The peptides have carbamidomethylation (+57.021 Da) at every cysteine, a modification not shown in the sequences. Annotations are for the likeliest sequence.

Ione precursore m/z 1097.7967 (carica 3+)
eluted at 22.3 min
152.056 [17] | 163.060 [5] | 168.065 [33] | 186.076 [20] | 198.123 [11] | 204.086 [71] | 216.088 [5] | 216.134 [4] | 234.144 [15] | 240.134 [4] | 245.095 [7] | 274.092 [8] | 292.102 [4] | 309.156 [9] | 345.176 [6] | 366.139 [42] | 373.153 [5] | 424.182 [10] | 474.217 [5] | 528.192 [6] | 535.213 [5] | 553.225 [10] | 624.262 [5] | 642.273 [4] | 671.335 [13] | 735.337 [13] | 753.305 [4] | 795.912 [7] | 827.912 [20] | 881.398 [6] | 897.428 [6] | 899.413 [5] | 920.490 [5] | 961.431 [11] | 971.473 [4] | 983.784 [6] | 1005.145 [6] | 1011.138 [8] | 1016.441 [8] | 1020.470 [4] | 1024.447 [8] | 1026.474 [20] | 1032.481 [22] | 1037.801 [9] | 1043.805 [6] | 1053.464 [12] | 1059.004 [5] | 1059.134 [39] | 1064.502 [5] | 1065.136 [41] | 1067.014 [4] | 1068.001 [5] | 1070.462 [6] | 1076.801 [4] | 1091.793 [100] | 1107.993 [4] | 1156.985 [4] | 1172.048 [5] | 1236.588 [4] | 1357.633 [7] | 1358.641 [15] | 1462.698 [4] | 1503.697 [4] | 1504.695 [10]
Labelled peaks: nothing assigned
What it could be: unidentified

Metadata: For digestion, trypsin was used. Method used for fragmentation: HCD.